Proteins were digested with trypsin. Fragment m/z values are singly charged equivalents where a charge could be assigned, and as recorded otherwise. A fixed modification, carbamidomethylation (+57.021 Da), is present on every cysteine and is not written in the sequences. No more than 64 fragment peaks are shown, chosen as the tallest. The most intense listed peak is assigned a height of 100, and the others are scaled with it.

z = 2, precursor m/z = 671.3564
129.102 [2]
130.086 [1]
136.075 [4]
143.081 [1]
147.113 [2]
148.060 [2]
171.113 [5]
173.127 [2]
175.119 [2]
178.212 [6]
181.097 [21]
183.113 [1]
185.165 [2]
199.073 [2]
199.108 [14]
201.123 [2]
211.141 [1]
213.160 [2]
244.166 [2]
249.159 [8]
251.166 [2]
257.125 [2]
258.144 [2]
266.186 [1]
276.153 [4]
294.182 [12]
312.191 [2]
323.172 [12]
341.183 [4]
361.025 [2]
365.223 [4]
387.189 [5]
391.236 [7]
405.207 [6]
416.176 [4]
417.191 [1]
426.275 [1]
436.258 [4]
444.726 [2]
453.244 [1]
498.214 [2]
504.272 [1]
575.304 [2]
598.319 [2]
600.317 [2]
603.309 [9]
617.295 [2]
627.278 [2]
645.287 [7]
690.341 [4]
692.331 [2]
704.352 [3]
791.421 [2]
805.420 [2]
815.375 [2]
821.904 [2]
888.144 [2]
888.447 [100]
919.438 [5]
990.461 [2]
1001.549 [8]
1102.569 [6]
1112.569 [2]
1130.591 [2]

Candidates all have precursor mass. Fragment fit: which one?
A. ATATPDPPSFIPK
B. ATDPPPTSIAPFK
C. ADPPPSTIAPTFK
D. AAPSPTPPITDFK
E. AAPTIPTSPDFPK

E fits best. Ion types: b and y; matched: 2 for A, 3 for B, 2 for C, 5 for D and 12 for E.

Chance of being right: 0.99
Ion assignments: 147.113 = y1; 244.166 = y2; 391.236 = y3; 603.309 = y5; 690.341 = y6; 888.447 = y8; 444.726 = y8²⁺; 1001.549 = y9; 1102.569 = y10; 600.317 = y11²⁺; 143.081 = b2; 341.183 = b4; 129.102 = y1-H2O; 130.086 = y1-NH3; 387.189 = y7-H2O²⁺; 323.172 = b4-H2O; 436.258 = b5-H2O; 171.113 = internal PT-CO; 181.097 = internal PT-H2O; 199.108 = internal PT; 294.182 = internal PTI-H2O; 312.191 = internal PTI; 645.287 = internal PTSPDF